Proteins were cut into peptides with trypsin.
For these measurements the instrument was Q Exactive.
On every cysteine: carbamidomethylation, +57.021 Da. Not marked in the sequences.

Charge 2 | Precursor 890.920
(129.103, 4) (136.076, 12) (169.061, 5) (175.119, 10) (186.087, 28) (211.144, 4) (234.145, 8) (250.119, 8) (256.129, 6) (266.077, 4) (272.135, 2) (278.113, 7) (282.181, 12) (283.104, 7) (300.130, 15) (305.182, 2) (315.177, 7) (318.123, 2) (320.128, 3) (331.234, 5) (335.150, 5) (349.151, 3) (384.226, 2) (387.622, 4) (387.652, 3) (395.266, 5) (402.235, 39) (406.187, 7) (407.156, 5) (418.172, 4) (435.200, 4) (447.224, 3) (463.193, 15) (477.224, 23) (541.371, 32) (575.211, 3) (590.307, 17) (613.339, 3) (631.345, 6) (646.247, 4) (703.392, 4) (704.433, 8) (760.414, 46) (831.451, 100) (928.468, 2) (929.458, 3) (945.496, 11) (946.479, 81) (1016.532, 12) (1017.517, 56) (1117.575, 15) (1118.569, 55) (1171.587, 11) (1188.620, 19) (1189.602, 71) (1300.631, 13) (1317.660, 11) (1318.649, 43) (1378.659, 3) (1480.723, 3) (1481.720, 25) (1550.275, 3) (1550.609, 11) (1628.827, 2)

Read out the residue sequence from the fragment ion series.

The precursor, m/z 890.920 with charge state 2+, has neutral mass 1779.825 Da.

y ladder, read from the C-terminal end, beginning with water plus a proton (19.018):
y1 175.119: +156.101 = R
y2 335.150: +160.031 = C(+57.02)
y3 406.187: +71.037 = A
y4 477.224: +71.037 = A
y5 590.307: +113.083 = L/I
y6 703.392: +113.085 = L/I
y7 760.414: +57.022 = G
y8 831.451: +71.037 = A
y9 946.479: +115.028 = a gap consistent with D
y10 1017.517: +71.038 = A
y11 1118.569: +101.052 = T
y12 1189.602: +71.033 = A
y13 1318.649: +129.047 = E
MH+ - last y ion: 462.18 = residues left unassigned

The b ions, taken from the N-terminus, build up from a proton (1.007):
b2 186.087: +185.080 = a gap, perhaps A + N, or G + Q
b3 300.130: +114.043 = N
b4 463.193: +163.063 = Y

The steps fix [185.080]NYEATA[115.028]AGLLAACR, where a mass stands for residues that they leave open. L is written for L/I.

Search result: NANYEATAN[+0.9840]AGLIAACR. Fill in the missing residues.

185.080 = NA (calculated 185.080)
115.028 = N[+0.9840] (calculated 115.027)
Calculated mass 1779.821 Da; observed 1779.825 Da.

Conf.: 99%
Explained peaks:
136.076: imm. Y
169.061: b2-NH3
175.119: y1
186.087: b2
250.119: int(NY-CO)
272.135: a3
278.113: int(NY)
283.104: b3-NH3
300.130: b3
318.123: y2-NH3
335.150: y2
349.151: int(ANY)
406.187: y3
407.156: int(NYE)
435.200: a4
463.193: b4
477.224: y4
575.211: b5-NH3
590.307: y5
646.247: b6-NH3
703.392: y6
760.414: y7
831.451: y8
929.458: y9-NH3
946.479: y9
1017.517: y10
1118.569: y11
1171.587: y12-H2O
1189.602: y12
1300.631: y13-H2O
1318.649: y13